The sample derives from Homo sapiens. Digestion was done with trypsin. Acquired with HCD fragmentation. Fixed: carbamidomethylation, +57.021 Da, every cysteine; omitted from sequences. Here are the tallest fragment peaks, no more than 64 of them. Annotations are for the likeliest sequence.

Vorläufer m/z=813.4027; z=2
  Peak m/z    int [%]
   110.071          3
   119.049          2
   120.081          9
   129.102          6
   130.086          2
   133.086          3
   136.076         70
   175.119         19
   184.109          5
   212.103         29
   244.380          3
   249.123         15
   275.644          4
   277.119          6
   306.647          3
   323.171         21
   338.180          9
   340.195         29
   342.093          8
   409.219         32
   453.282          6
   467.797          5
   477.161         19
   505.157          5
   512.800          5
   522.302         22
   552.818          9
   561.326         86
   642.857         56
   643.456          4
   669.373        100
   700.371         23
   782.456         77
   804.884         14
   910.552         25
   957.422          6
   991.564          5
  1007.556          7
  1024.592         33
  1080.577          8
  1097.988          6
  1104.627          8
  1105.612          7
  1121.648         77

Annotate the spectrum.
669.373 y5; 561.326 y9 2+; 782.456 y6; 1121.648 y9; 136.076 immonium Y; 642.857 y10 2+; 1024.592 y8; 409.219 y3; 212.103 internal PN; 340.195 internal PNK; 910.552 y7; 700.371 y11 2+; 522.302 y4; 175.119 y1; 477.161 a4; 804.884 precursor-NH3 2+; 552.818 y9-NH3 2+; 338.180 y2; 120.081 immonium F; 1104.627 y9-NH3; 342.093 b3; 957.422 b8; 453.282 internal PNKI; 184.109 internal PN-CO; 512.800 y8 2+; 505.157 b4

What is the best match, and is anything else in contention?
[Gln->pyro-Glu]-QDDYPNKIFLAYR (99%)

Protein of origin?
Putative aspartate aminotransferase, cytoplasmic 2 (GOT1L1, Q8NHS2), residues 26 to 38.

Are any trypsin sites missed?
Missed after K7; count 1.

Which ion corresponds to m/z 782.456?
m/z 782.456 corresponds to y6, i.e. the last 6 residues (IFLAYR), charge 1+.

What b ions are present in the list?
b3, b4 and b8.